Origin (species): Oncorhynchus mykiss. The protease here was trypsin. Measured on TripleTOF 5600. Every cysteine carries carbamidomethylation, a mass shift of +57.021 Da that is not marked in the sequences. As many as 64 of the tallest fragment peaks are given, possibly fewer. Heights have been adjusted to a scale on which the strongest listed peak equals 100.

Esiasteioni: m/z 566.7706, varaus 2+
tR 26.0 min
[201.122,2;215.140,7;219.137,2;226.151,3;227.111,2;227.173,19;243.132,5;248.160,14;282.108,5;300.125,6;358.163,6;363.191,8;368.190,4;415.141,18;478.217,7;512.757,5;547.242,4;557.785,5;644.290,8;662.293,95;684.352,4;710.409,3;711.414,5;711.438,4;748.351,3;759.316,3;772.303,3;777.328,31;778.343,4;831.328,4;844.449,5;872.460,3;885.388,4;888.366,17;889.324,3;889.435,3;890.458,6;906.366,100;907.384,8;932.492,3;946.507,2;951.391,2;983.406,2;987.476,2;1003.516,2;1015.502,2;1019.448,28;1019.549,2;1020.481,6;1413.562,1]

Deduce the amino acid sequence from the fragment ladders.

Precursor m/z = 566.7706, charge = 2+, neutral mass = 1131.527 Da.

y series | from C-terminus | start H2O + H+ (19.018):
y2 248.160: +229.142 = possibly K + T (order not shown)
y3 363.191: +115.031 = D
y4 478.217: +115.026 = D
y6 662.293: +184.076 = possibly P + S (order not shown)
y7 777.328: +115.035 = D
y8 906.366: +129.038 = E
y9 1019.448: +113.082 = L/I
Interval from the last y ion to the full peptide (MH+): 113.09 = L/I

b series from the N-terminal end, starting value H+ (1.007):
b2 227.173: +226.166 = maybe L/I + L/I
b? 885.388: +658.215 = a stretch of undetermined residues
Mass difference, last b ion to MH+ minus H2O: 229.14 = possibly K + T (order not shown)

Result: LLED<gap 184.076>DD<gap 229.142>, incomplete where a mass is shown. Any L could be I.

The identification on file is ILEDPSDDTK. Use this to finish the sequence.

Gap 184.076 -> PS (184.085)
Gap 229.142 -> TK (229.143)
Total: 1131.530 Da calculated, 1131.527 Da from the precursor.

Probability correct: 99%
Peak assignments:
215.140 → int(LE-CO)
227.173 → b2+
243.132 → int(LE)
248.160 → y2+
358.163 → int(LED)
363.191 → y3+
478.217 → y4+
547.242 → y5-H2O+
644.290 → y6-H2O+
662.293 → y6+
759.316 → y7-H2O+
777.328 → y7+
885.388 → b8+
888.366 → y8-H2O+
906.366 → y8+
1019.448 → y9+